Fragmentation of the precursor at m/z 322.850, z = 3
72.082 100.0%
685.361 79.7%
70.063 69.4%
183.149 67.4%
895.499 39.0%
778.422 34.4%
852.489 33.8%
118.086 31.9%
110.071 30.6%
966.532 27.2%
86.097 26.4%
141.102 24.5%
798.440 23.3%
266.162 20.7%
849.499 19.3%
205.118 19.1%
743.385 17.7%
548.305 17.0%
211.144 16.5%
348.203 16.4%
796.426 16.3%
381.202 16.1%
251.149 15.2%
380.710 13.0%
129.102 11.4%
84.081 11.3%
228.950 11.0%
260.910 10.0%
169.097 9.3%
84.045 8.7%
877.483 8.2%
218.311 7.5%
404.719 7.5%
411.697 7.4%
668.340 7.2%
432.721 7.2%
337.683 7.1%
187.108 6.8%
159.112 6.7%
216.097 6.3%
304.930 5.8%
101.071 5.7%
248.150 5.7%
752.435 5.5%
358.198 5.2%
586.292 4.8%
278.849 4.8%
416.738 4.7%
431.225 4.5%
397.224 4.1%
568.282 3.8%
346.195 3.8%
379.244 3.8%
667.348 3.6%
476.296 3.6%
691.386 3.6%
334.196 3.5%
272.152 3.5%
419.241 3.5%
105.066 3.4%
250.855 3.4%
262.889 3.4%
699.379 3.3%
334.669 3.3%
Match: APLHKSQSV (prob. 0.99)
PTMs: none | Chemical formula: C42H71N13O13 | Monoisotopic mass: 965.5294 Da | Matched intensity: 71% | Bonds covered: 6 of 8 | Species: Homo sapiens | Order not shown by the fragments: K5-Q7
Fragment matches: 70.063 (imm. P); 72.082 (imm. V); 84.045 (imm. Q-NH3); 84.081 (imm. K-NH3); 86.097 (imm. L/I); 101.071 (imm. Q); 110.071 (imm. H); 118.086 (y_1); 141.102 (a_2); 169.097 (b_2); 183.149 (internal PL-CO); 187.108 (y_2-H2O); 205.118 (y_2); 211.144 (internal PL); 216.097 (internal SQ); 251.149 (internal LH); 266.162 (internal HK); 334.669 (y_6-NH3++); 348.203 (internal PLH); 379.244 (internal LHK); 419.241 (b_4); 431.225 (internal KSQS); 476.296 (internal PLHK); 548.305 (y_5); 667.348 (y_6-H2O); 668.340 (y_6-NH3); 685.361 (y_6); 691.386 (internal PLHKSQ); 798.440 (y_7); 877.483 (y_8-H2O); 895.499 (y_8); 966.532 (precursor)

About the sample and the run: The sample was taken from Homo sapiens. Conditions of this sample: extract: MHC class I immunoprecipitated peptides. The workflow contained no protease digestion step. Analysis was carried out on orbitrap.